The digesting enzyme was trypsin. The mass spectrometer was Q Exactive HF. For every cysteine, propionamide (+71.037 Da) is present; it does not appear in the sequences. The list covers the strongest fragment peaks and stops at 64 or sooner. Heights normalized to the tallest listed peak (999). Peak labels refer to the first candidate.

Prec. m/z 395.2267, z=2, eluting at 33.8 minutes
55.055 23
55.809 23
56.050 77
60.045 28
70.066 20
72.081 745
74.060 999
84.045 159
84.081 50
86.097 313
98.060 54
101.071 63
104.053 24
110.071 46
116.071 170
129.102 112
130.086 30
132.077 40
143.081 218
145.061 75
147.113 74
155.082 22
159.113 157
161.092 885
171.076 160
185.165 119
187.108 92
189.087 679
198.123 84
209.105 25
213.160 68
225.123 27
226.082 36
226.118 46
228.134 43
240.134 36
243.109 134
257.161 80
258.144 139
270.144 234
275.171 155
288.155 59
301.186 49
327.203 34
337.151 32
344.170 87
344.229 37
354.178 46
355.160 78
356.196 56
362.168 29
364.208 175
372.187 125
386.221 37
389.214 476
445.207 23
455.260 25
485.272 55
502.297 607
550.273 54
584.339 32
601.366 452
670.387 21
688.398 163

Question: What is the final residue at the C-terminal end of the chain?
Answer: K, that is, lysine.

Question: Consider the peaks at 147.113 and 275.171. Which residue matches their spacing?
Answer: The gap amounts to 128.058; the matching residue is glutamine (Q) at residue mass 128.059.

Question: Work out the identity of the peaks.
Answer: a1 = 74.060, a2 = 161.092, imm V = 72.081, b2 = 189.087, y4 = 502.297, y3 = 389.214, y5 = 601.366, imm L/I = 86.097, b3-H2O = 270.144, y6 = 688.398, b2-H2O = 171.076, imm Q-NH3 = 84.045, SV-CO internal = 159.113, y2 = 275.171, y2-NH3 = 258.144, NQ internal = 243.109, y3-NH3 = 372.187, VI-CO internal = 185.165, y1-H2O = 129.102, SV internal = 187.108, y2-H2O = 257.161, y1 = 147.113, VI internal = 213.160, imm Q = 101.071, b3 = 288.155, y4-NH3 = 485.272, imm K-NH3 = 84.081, y5++ = 301.186, IN internal = 228.134, precursor-H2O++ = 386.221, VIN internal = 327.203, y5-NH3 = 584.339, y1-NH3 = 130.086, imm S = 60.045, VINQ internal = 455.260, y6-H2O = 670.387

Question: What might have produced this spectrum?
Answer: TSVINQK
Certainty: 99%

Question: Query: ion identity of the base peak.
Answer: m/z 74.060 is assigned as a1, that is, the first residue (T), charge 1+, minus CO.

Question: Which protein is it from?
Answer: L-lactate dehydrogenase B chain (LDHB, Q5E9B1), residues 302 to 308.

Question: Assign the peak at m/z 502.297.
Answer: Ion: y4. m/z: 502.297. Corresponds to the last 4 residues (INQK), charge 1+.

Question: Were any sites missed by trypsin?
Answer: No, none.